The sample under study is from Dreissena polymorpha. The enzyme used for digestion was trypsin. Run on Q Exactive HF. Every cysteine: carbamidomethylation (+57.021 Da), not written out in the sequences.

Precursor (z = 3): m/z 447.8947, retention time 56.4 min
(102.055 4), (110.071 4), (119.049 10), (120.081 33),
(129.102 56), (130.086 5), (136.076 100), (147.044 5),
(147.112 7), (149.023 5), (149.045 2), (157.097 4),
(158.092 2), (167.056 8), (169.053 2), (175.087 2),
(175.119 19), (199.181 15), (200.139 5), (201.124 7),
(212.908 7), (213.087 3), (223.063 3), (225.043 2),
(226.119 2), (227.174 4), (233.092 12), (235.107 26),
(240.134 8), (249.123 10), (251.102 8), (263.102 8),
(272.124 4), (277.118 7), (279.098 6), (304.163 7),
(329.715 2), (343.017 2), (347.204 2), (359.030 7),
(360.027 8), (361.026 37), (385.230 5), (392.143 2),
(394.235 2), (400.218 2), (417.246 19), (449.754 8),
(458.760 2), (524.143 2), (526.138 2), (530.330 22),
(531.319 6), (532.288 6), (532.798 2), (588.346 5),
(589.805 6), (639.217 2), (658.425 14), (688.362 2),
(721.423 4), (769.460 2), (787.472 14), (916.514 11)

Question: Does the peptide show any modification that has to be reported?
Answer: No, nothing to report.

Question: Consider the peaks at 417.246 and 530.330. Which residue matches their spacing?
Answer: The residue matching the gap of 113.084 is leucine or isoleucine (L/I), residue mass 113.084.

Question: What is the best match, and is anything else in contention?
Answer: YDFEEKLLER
Match confidence: near certain

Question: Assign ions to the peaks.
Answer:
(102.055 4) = imm. E, (110.071 4) = n/a, (119.049 10) = n/a, (120.081 33) = imm. F,
(129.102 56) = n/a, (130.086 5) = n/a, (136.076 100) = imm. Y, (147.044 5) = n/a,
(147.112 7) = n/a, (149.023 5) = n/a, (149.045 2) = n/a, (157.097 4) = n/a,
(158.092 2) = y1-17, (167.056 8) = n/a, (169.053 2) = n/a, (175.087 2) = n/a,
(175.119 19) = y1, (199.181 15) = int LL-28, (200.139 5) = n/a, (201.124 7) = n/a,
(212.908 7) = n/a, (213.087 3) = n/a, (223.063 3) = n/a, (225.043 2) = n/a,
(226.119 2) = n/a, (227.174 4) = int LL, (233.092 12) = n/a, (235.107 26) = int DF-28,
(240.134 8) = n/a, (249.123 10) = int FE-28, (251.102 8) = a2, (263.102 8) = int DF,
(272.124 4) = n/a, (277.118 7) = int FE, (279.098 6) = b2, (304.163 7) = y2,
(329.715 2) = y5^2, (343.017 2) = n/a, (347.204 2) = n/a, (359.030 7) = n/a,
(360.027 8) = n/a, (361.026 37) = n/a, (385.230 5) = y6-18^2, (392.143 2) = int DFE,
(394.235 2) = y6^2, (400.218 2) = y3-17, (417.246 19) = y3, (449.754 8) = y7-18^2,
(458.760 2) = y7^2, (524.143 2) = n/a, (526.138 2) = n/a, (530.330 22) = y4,
(531.319 6) = n/a, (532.288 6) = y8^2, (532.798 2) = n/a, (588.346 5) = n/a,
(589.805 6) = y9^2, (639.217 2) = n/a, (658.425 14) = y5, (688.362 2) = n/a,
(721.423 4) = n/a, (769.460 2) = y6-18, (787.472 14) = y6, (916.514 11) = y7